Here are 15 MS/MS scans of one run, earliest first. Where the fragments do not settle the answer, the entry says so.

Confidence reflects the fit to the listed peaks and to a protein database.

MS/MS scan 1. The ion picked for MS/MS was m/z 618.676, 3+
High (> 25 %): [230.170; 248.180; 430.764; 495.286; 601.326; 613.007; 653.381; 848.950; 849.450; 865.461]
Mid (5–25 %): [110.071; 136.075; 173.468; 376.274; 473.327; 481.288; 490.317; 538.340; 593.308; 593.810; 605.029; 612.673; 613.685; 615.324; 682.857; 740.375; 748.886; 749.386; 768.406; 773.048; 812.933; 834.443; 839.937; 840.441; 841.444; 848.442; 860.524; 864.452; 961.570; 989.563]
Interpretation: (+229.16)-SK(+229.16)GEEPDYNK(+229.16)
Confidence: 0.99
Molecular formula: C73[13C]12H135N16[15N]3O26
Backbone bonds with an ion: 6 of 9
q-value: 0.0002
From protein: Small-subunit processome Utp12 domain-containing protein (CTHT_0003430, G0RZL9)
Protein positions: 407-416
Residues the ladder does not order: S1-E4
Peak identities: [(376.274, "y1"), (490.317, "y2"), (653.381, "y3"), (768.406, "y4"), (865.461, "y5"), (860.524, "b4"), (430.764, "b4^2"), (989.563, "b5"), (495.286, "b5^2"), (601.326, "b7^2"), (682.857, "b8^2"), (961.570, "a5"), (612.673, "p-H2O^3"), (613.007, "p-NH3^3"), (136.075, "imm Y"), (230.170, "tag ion")]

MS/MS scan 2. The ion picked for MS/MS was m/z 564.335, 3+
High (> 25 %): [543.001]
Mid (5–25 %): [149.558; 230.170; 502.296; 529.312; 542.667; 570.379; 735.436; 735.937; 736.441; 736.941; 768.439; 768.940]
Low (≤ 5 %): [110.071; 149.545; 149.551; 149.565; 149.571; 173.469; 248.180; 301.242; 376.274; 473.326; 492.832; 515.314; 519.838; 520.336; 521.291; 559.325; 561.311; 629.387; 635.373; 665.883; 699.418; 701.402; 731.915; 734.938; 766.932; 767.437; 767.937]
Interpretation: (+229.16)-GM(+15.99)WSGK(+229.16)PPK(+229.16)
Confidence: 0.90
Molecular formula: C69[13C]12H130N15[15N]3O18S
Backbone bonds with an ion: 5 of 8
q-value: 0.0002
From protein: Probable endonuclease LCL3 (CTHT_0013430, G0S1F7)
Protein positions: 449-457
Residues the ladder does not order: G1-M2, W3-S4, G5-K6
Peak identities: [(376.274, "y1"), (473.326, "y2"), (570.379, "y3"), (492.832, "y5^2"), (629.387, "y7^2"), (561.311, "b6^2"), (543.001, "p-CH4SO^3"), (230.170, "tag ion")]

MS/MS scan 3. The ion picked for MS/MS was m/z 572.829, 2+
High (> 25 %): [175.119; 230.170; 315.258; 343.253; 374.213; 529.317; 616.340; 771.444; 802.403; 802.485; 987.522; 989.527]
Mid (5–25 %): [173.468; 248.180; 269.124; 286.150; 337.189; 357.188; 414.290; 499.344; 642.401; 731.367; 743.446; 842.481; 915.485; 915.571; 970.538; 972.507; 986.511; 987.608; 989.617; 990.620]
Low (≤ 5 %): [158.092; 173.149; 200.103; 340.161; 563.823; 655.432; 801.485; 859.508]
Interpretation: (+229.16)-LADIEAQR
Confidence: 0.99
Molecular formula: C46[13C]4H86N13[15N]O16
Backbone bonds with an ion: 7 of 7
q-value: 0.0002
From protein: ABC transporter domain-containing protein (CTHT_0041040, G0SA53)
Protein positions: 295-302
Residues the ladder does not order: none
Peak identities: [(175.119, "y1"), (374.213, "y3"), (616.340, "y5"), (731.367, "y6"), (802.403, "y7"), (343.253, "b1"), (414.290, "b2"), (529.317, "b3"), (642.401, "b4"), (771.444, "b5"), (842.481, "b6"), (970.538, "b7"), (158.092, "y1-NH3"), (286.150, "y2-NH3"), (357.188, "y3-NH3"), (315.258, "a1"), (743.446, "a5"), (563.823, "p-H2O^2"), (200.103, "int. AQ"), (230.170, "tag ion")]

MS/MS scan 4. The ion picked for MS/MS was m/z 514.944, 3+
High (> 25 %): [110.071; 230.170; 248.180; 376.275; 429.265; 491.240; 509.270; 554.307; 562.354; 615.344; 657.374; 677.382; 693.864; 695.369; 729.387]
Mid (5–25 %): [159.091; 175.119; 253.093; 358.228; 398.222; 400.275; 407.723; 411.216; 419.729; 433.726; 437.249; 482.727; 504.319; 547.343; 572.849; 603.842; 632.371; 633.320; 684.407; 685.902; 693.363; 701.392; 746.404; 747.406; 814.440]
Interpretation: (+229.16)-QAWNHDWK(+229.16)
Confidence: 0.99
Molecular formula: C66[13C]8H105N17[15N]2O17
Backbone bonds with an ion: 7 of 7
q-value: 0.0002
From protein: Large ribosomal subunit protein mL40 (CTHT_0031280, G0S4K0)
Protein positions: 183-190
Residues the ladder does not order: none
Peak identities: [(376.275, "y1"), (562.354, "y2"), (677.382, "y3"), (814.440, "y4"), (407.723, "y4^2"), (358.228, "b1"), (429.265, "b2"), (615.344, "b3"), (729.387, "b4"), (433.726, "b5^2"), (491.240, "b6^2"), (482.727, "b6-NH3^2"), (701.392, "a4"), (509.270, "p-NH3^3"), (253.093, "int. HD"), (110.071, "imm H"), (159.091, "imm W"), (230.170, "tag ion")]

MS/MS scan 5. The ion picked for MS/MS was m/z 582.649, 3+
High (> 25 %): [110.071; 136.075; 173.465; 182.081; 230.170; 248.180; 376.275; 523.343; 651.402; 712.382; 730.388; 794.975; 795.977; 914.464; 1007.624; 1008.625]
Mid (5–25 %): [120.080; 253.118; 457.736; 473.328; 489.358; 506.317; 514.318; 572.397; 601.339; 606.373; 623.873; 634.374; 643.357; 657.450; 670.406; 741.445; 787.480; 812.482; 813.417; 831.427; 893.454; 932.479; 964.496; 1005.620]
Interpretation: (+229.16)-ELEETTYQFK(+229.16)
Confidence: 0.99
Molecular formula: C74[13C]8H126N14[15N]2O25
Backbone bonds with an ion: 7 of 9
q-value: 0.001
From protein: Dynamin-like GTPase MGM1, mitochondrial (MGM1, G0SGC7)
Protein positions: 531-540
Residues the ladder does not order: E1-E3
Peak identities: [(376.275, "y1"), (523.343, "y2"), (651.402, "y3"), (601.339, "b3"), (730.388, "b4"), (831.427, "b5"), (932.479, "b6"), (506.317, "y2-NH3"), (634.374, "y3-NH3"), (813.417, "b5-H2O"), (914.464, "b6-H2O"), (120.080, "imm F"), (136.075, "imm Y"), (230.170, "tag ion")]

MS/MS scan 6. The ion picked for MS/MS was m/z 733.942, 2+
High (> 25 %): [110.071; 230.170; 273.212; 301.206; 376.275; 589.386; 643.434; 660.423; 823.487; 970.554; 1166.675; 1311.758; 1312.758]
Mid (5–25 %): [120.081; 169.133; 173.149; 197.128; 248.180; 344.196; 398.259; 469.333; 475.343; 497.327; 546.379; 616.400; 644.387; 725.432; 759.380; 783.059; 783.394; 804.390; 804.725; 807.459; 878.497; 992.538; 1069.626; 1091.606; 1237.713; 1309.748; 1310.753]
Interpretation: (+229.16)-APVFYANVK(+229.16)
Confidence: 0.99
Molecular formula: C65[13C]8H113N13[15N]2O16
Backbone bonds with an ion: 8 of 8
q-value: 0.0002
From protein: Probable endonuclease LCL3 (CTHT_0013430, G0S1F7)
Protein positions: 2-10
Residues the ladder does not order: none
Peak identities: [(376.275, "y1"), (475.343, "y2"), (589.386, "y3"), (660.423, "y4"), (823.487, "y5"), (970.554, "y6"), (1069.626, "y7"), (1166.675, "y8"), (301.206, "b1"), (398.259, "b2"), (497.327, "b3"), (807.459, "b5"), (878.497, "b6"), (992.538, "b7"), (1091.606, "b8"), (273.212, "a1"), (469.333, "a3"), (725.432, "p-NH3^2"), (169.133, "int. PV-CO"), (197.128, "int. PV"), (344.196, "int. PVF"), (120.081, "imm F"), (230.170, "tag ion")]

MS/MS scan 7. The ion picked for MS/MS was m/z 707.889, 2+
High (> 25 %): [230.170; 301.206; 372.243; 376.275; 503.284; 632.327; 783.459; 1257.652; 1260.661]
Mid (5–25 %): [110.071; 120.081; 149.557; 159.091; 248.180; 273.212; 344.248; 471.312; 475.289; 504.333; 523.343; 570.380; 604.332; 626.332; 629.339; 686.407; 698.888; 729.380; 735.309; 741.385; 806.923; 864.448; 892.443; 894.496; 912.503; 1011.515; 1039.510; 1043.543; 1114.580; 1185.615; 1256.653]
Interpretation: (+229.16)-AAMEPYFK(+229.16)
Confidence: 0.99
Molecular formula: C61[13C]8H105N11[15N]2O16S
Backbone bonds with an ion: 7 of 7
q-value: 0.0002
From protein: Probable Xaa-Pro aminopeptidase P (CTHT_0022480, G0S4E0)
Protein positions: 691-698
Residues the ladder does not order: none
Peak identities: [(376.275, "y1"), (523.343, "y2"), (686.407, "y3"), (783.459, "y4"), (912.503, "y5"), (1043.543, "y6"), (1114.580, "y7"), (301.206, "b1"), (372.243, "b2"), (503.284, "b3"), (632.327, "b4"), (729.380, "b5"), (892.443, "b6"), (1039.510, "b7"), (894.496, "y5-H2O"), (273.212, "a1"), (344.248, "a2"), (475.289, "a3"), (604.332, "a4"), (864.448, "a6"), (1011.515, "a7"), (698.888, "p-H2O^2"), (120.081, "imm F"), (230.170, "tag ion")]

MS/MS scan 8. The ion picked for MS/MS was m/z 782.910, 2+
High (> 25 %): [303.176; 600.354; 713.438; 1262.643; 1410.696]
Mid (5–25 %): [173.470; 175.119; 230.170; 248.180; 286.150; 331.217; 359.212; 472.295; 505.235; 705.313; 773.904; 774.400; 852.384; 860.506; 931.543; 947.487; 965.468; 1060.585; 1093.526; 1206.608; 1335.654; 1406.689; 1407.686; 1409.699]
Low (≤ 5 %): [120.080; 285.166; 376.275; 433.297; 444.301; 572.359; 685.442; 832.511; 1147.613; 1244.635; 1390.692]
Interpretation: (+229.16)-ELQLFAESDQR
Confidence: 0.99
Molecular formula: C65[13C]4H110N17[15N]O23
Backbone bonds with an ion: 10 of 10
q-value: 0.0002
From protein: Uncharacterized protein (CTHT_0018540, G0S2U7)
Protein positions: 133-143
Residues the ladder does not order: none
Peak identities: [(175.119, "y1"), (303.176, "y2"), (505.235, "y4"), (705.313, "y6"), (852.384, "y7"), (965.468, "y8"), (1093.526, "y9"), (1206.608, "y10"), (359.212, "b1"), (472.295, "b2"), (600.354, "b3"), (713.438, "b4"), (860.506, "b5"), (931.543, "b6"), (1060.585, "b7"), (1147.613, "b8"), (1262.643, "b9"), (1390.692, "b10"), (285.166, "y2-H2O"), (286.150, "y2-NH3"), (1244.635, "b9-H2O"), (331.217, "a1"), (444.301, "a2"), (572.359, "a3"), (685.442, "a4"), (832.511, "a5"), (773.904, "p-H2O^2"), (774.400, "p-NH3^2"), (120.080, "imm F"), (230.170, "tag ion")]

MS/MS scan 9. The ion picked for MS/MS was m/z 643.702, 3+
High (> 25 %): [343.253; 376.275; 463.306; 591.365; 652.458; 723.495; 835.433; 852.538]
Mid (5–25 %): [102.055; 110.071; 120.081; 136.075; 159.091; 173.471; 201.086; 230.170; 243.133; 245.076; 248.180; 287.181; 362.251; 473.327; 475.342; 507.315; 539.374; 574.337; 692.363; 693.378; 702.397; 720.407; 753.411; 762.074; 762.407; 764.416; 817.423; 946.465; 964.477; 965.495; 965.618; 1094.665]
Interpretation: (+229.16)-IPVLAEIEDEQSK(+229.16)
Confidence: 0.99
Molecular formula: C80[13C]8H147N17[15N]2O28
Backbone bonds with an ion: 11 of 12
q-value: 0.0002
From protein: Uncharacterized protein (CTHT_0011520, G0S0W9)
Protein positions: 1944-1956
Residues the ladder does not order: P2-V3
Peak identities: [(376.275, "y1"), (463.306, "y2"), (591.365, "y3"), (720.407, "y4"), (835.433, "y5"), (964.477, "y6"), (343.253, "b1"), (539.374, "b3"), (652.458, "b4"), (723.495, "b5"), (852.538, "b6"), (965.618, "b7"), (1094.665, "b8"), (574.337, "y3-NH3"), (287.181, "y3-H2O^2"), (702.397, "y4-H2O"), (817.423, "y5-H2O"), (946.465, "y6-H2O"), (201.086, "int. AE"), (243.133, "int. EI"), (245.076, "int. ED"), (102.055, "imm E"), (230.170, "tag ion")]

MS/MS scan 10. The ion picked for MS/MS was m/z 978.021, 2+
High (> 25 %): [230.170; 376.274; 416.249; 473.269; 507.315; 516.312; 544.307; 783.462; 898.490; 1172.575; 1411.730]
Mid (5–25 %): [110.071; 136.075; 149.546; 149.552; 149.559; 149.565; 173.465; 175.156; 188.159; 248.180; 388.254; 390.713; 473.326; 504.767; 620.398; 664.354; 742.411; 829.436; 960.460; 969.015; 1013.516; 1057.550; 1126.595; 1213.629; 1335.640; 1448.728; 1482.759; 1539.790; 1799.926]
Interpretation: (+229.16)-WGAPTSLDDYLMK(+229.16)
Confidence: 0.99
Molecular formula: C84[13C]8H141N17[15N]2O25S
Backbone bonds with an ion: 11 of 12
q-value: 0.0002
From protein: Hydrolase-like protein (CTHT_0049390, G0SB94)
Protein positions: 593-605
Residues the ladder does not order: P4-T5
Peak identities: [(376.274, "y1"), (507.315, "y2"), (620.398, "y3"), (783.462, "y4"), (898.490, "y5"), (1013.516, "y6"), (1126.595, "y7"), (1213.629, "y8"), (1411.730, "y10"), (1482.759, "y11"), (1539.790, "y12"), (416.249, "b1"), (473.269, "b2"), (544.307, "b3"), (742.411, "b5"), (829.436, "b6"), (1057.550, "b8"), (1172.575, "b9"), (1335.640, "b10"), (1448.728, "b11"), (388.254, "a1"), (516.312, "a3"), (969.015, "p-H2O^2"), (136.075, "imm Y"), (230.170, "tag ion")]

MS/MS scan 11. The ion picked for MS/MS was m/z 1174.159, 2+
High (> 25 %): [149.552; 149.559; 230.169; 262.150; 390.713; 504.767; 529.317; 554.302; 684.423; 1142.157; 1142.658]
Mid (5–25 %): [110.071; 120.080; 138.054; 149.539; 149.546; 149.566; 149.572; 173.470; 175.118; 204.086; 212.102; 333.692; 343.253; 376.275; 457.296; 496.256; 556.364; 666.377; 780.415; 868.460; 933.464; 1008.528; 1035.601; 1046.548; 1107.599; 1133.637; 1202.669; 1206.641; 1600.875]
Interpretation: (+229.16)-LNVQPIQAIEEVNM(+15.99)FK(+229.16)
Confidence: 0.90
Molecular formula: C100[13C]8H177N23[15N]2O30S
Backbone bonds with an ion: 5 of 15
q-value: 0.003
From protein: Nascent polypeptide-associated complex subunit beta (CTHT_0014390, G0S1Q0)
Protein positions: 86-101
Residues the ladder does not order: P5-F15
Peak identities: [(376.275, "y1"), (343.253, "b1"), (457.296, "b2"), (556.364, "b3"), (684.423, "b4"), (1142.157, "p-CH4SO^2"), (120.080, "imm F"), (230.169, "tag ion"), (1142.658, "p-CH4SO^2 iso1")]

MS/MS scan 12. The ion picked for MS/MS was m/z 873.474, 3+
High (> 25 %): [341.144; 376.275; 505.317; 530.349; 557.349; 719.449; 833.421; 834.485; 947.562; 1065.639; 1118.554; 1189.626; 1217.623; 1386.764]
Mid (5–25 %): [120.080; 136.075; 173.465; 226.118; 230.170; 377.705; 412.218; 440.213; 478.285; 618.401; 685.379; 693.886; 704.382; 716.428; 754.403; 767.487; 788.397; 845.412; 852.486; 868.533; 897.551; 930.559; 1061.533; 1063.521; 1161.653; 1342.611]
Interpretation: (+229.16)-NLNNC(+57.02)FAYDLVPAPSVLAAALR
Confidence: 0.60
Peak identities: [(897.551, "y9"), (1065.639, "y11"), (685.379, "b4"), (845.412, "b5"), (1063.521, "b7"), (120.080, "imm F"), (136.075, "imm Y"), (230.170, "tag ion")]

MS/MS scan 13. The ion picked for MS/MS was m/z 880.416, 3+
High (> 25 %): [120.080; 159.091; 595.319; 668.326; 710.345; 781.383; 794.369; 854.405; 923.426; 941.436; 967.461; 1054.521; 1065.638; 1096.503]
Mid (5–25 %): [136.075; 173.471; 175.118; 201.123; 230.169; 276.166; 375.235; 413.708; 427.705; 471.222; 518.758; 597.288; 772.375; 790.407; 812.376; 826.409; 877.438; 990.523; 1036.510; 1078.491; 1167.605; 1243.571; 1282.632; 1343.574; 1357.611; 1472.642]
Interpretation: (+229.16)-GYM(+15.99)AWSLLDNFEWADGYVTR
Confidence: 0.99
Molecular formula: C119[13C]4H172N27[15N]O35S
Backbone bonds with an ion: 16 of 19
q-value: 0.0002
From protein: beta-glucosidase (CTHT_0070390, G0SHK8)
Protein positions: 423-442
Residues the ladder does not order: G1-M3, G16-Y17
Peak identities: [(175.118, "y1"), (276.166, "y2"), (375.235, "y3"), (595.319, "y5"), (710.345, "y6"), (781.383, "y7"), (967.461, "y8"), (1096.503, "y9"), (1243.571, "y10"), (1357.611, "y11"), (1472.642, "y12"), (597.288, "b3"), (668.326, "b4"), (854.405, "b5"), (941.436, "b6"), (1054.521, "b7"), (1167.605, "b8"), (1282.632, "b9"), (1078.491, "y9-H2O"), (790.407, "b5-CH4SO"), (877.438, "b6-CH4SO"), (923.426, "b6-H2O"), (990.523, "b7-CH4SO"), (1036.510, "b7-H2O"), (826.409, "a5"), (201.123, "int. SL"), (120.080, "imm F"), (136.075, "imm Y"), (159.091, "imm W"), (230.169, "tag ion")]

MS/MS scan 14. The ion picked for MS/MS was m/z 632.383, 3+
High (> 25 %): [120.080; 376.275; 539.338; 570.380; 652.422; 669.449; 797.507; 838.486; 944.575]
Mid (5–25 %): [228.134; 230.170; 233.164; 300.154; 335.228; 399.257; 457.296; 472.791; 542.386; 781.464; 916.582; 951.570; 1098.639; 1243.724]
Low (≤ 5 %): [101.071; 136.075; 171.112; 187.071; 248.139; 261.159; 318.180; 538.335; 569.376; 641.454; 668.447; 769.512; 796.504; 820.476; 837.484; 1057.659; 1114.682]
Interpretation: (+229.16)-GLGLVQFIGELYK(+229.16)
Confidence: 0.99
Molecular formula: C85[13C]8H149N17[15N]2O22
Backbone bonds with an ion: 10 of 12
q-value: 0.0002
From protein: MIF4G domain-containing protein (CTHT_0071550, G0SFP0)
Protein positions: 1331-1343
Residues the ladder does not order: G1-G3
Peak identities: [(376.275, "y1"), (539.338, "y2"), (652.422, "y3"), (781.464, "y4"), (838.486, "y5"), (951.570, "y6"), (1098.639, "y7"), (457.296, "b3"), (570.380, "b4"), (669.449, "b5"), (797.507, "b6"), (944.575, "b7"), (1057.659, "b8"), (1114.682, "b9"), (1243.724, "b10"), (820.476, "y5-H2O"), (542.386, "a4"), (641.454, "a5"), (769.512, "a6"), (916.582, "a7"), (171.112, "int. LG"), (187.071, "int. GE"), (228.134, "int. VQ"), (233.164, "int. FI-CO"), (261.159, "int. FI"), (300.154, "int. IGE"), (318.180, "int. FIG"), (101.071, "imm Q"), (120.080, "imm F"), (136.075, "imm Y"), (230.170, "tag ion")]

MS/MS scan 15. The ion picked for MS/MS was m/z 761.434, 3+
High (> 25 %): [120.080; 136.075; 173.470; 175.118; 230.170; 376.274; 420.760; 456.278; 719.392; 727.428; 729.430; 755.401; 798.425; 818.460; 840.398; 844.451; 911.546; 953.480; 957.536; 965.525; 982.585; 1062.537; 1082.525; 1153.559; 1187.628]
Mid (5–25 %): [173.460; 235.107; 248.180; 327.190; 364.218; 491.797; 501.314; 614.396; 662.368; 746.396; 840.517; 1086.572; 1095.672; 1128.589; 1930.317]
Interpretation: (+229.16)-QQLGALAALTELDDILNVR
Confidence: 0.99
Molecular formula: C97[13C]4H173N26[15N]O32
Backbone bonds with an ion: 12 of 18
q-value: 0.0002
From protein: Serine/threonine-protein kinase Tel1 (CTHT_0023400, G0S4S9)
Protein positions: 2082-2100
Residues the ladder does not order: Q1-A5, L16-V18
Peak identities: [(175.118, "y1"), (501.314, "y4"), (614.396, "y5"), (729.430, "y6"), (844.451, "y7"), (957.536, "y8"), (1086.572, "y9"), (1187.628, "y10"), (727.428, "b5"), (840.517, "b6"), (911.546, "b7"), (982.585, "b8"), (1095.672, "b9"), (230.170, "tag ion")]
Another precursor seems to contribute: (+229.16)-FVADGVFYAELNEFFQR (3+), giving b4 662.368, b5 719.392, b6 818.460, y6 840.398, y7 953.480, b7 965.525, y8 1082.525, b8 1128.589, y9 1153.559

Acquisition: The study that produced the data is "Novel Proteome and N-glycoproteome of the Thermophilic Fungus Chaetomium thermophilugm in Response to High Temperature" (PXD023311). Sample: Thermochaetoides thermophila. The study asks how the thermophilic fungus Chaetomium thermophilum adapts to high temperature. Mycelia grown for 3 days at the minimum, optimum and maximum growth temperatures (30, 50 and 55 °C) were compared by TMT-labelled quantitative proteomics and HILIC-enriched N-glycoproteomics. Sample conditions: strain: CGMCC 3.17990; material: mycelium; medium: CCM medium; time: 3 days growth; temperature: 30, 50 and 55 °C mixed in one TMT set; fraction: 9. Enzymatic digestion was performed using trypsin. Measured on Q Exactive Plus (HCD).